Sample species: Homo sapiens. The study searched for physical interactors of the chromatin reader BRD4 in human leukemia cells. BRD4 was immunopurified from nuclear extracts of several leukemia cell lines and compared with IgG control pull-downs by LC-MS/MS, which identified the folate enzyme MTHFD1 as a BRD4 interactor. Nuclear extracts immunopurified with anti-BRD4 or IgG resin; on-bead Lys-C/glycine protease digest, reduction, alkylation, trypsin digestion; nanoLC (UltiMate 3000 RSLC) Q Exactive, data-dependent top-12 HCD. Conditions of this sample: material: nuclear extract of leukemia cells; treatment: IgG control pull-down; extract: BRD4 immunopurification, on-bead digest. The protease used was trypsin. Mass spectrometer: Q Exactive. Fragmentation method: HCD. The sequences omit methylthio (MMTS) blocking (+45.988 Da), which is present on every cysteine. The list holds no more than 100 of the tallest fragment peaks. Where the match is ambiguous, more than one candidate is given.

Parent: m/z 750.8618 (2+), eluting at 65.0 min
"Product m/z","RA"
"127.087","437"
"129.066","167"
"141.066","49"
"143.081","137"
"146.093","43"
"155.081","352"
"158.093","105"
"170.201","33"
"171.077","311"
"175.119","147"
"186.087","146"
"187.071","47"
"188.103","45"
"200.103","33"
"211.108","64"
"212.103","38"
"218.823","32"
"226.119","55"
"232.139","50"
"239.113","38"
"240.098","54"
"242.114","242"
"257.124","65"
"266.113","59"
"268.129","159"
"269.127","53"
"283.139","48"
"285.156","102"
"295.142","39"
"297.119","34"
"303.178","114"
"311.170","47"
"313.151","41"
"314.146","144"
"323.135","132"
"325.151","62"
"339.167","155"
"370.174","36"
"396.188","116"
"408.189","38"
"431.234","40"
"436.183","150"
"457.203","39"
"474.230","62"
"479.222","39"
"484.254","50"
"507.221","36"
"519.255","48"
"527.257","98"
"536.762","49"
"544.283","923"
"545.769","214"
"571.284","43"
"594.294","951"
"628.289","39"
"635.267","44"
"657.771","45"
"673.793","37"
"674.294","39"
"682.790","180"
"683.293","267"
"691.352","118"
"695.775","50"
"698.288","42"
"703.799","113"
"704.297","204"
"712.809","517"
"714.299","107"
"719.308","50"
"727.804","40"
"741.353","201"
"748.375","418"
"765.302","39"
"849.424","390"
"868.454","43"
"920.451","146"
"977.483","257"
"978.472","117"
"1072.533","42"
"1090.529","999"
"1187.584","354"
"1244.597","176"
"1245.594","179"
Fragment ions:
m/z 175.119: y1
m/z 232.139: y2
m/z 303.178: y3
m/z 431.234: y5
m/z 544.283: y6
m/z 691.352: y7
m/z 748.375: y8
m/z 849.424: y9
m/z 920.451: y10
m/z 977.483: y11
m/z 1090.529: y12
m/z 545.769: y12^2
m/z 1187.584: y13
m/z 594.294: y13^2
m/z 1244.597: y14
m/z 129.066: b2
m/z 257.124: b3
m/z 314.146: b4
m/z 158.093: y1-NH3
m/z 527.257: y6-NH3
m/z 536.762: y12-H2O^2
m/z 239.113: b3-H2O
m/z 240.098: b3-NH3
m/z 297.119: b4-NH3
m/z 507.221: b6-NH3
m/z 127.087: internal-GP-CO
m/z 143.081: internal-AA
m/z 155.081: internal-GP
m/z 171.077: internal-P(+15.99)G
m/z 186.087: internal-QG
m/z 200.103: internal-AQ
m/z 211.108: internal-PP(+15.99)
m/z 242.114: internal-P(+15.99)GA
m/z 268.129: internal-GPP(+15.99)
m/z 283.139: internal-QGP
m/z 313.151: internal-P(+15.99)GAA
m/z 325.151: internal-GPP(+15.99)G
m/z 339.167: internal-PP(+15.99)GA
m/z 370.174: internal-P(+15.99)GAAG
m/z 396.188: internal-QGPP(+15.99)
m/z 1245.594: y14 iso1
Top candidate: GAQGPP(+15.99)GATGFP(+15.99)GAAGR - 0.90
Modified residues: oxidation on P6 and oxidation on P12; Molecular formula: C63H97N21O22; Theoretical neutral mass: 1499.7117 Da; Share of listed intensity explained: 71%; Bond coverage: 14 of 16; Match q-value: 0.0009; Protein's organism: Homo sapiens; Neutral mass: 1499.709 Da